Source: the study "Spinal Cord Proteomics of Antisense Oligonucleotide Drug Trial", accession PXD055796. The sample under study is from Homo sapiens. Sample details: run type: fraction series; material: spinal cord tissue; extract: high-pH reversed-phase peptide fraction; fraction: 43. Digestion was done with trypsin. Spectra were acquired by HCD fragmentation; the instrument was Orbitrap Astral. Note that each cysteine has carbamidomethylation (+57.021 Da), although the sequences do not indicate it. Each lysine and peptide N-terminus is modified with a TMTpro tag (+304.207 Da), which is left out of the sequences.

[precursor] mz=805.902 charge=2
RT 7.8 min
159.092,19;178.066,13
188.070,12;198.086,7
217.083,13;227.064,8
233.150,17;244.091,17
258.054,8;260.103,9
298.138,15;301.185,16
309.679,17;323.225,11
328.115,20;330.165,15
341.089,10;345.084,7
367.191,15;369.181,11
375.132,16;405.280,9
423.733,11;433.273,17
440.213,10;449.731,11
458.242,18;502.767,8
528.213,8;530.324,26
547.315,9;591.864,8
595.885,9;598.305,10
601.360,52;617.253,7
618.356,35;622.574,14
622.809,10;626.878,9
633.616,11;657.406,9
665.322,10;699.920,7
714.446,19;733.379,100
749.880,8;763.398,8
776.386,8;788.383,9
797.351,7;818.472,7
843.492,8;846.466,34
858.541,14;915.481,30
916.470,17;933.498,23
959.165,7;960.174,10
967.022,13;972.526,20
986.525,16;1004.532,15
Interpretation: QNADISAMQDTI (confidence 0.99)
Modifications: only the fixed ones
Elemental formula: C60[13C]7H112N16[15N]2O25S
Calculated mass: 1609.7942 Da
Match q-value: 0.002
Precursor neutral mass: 1609.789 Da
Specificity: one end was not made by the enzyme
Interpreted peaks: y_2 (233.150); y_3-H2O (330.165); internal-MQD (375.132); a_1 (405.280); b_1 (433.273); b_2 (547.315); b_3 (618.356); b_4 (733.379); a_5 (818.472); b_5 (846.466); b_6-H2O (915.481); b_6-NH3 (916.470); b_6 (933.498); b_7-H2O (986.525); b_7 (1004.532)